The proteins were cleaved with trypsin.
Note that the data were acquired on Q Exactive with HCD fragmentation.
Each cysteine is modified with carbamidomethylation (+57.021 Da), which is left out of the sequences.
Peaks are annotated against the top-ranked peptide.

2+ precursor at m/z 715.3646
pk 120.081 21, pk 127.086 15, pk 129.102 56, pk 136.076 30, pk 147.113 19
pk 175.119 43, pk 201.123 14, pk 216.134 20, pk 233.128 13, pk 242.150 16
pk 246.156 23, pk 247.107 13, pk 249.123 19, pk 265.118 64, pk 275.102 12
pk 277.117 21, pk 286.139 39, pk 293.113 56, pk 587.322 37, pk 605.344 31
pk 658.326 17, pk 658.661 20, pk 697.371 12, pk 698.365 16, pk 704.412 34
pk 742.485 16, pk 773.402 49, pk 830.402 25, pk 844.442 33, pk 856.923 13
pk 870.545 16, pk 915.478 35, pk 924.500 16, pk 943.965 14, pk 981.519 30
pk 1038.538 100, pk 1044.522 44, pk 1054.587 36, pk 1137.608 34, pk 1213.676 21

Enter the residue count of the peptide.
It has 13 residues.

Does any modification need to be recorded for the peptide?
No, none to report.

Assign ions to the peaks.
immonium Y at 136.076, y1 at 175.119, int VT at 201.123, a2 at 265.118, b2-H2O at 275.102, b2 at 293.113, y5 at 605.344, y6 at 704.412, y8 at 924.500, y9 at 981.519, y10 at 1038.538, y11 at 1137.608

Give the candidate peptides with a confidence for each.
EYVGGGYVTVMVR
Estimated confidence: 90%
Next best: none
Probable second peptide in the scan: GDIVEAAWGNQIR [z=2] - b3 at 286.139, y5 at 587.322, y6 at 773.402, y7 at 844.442, y8 at 915.478, y9 at 1044.522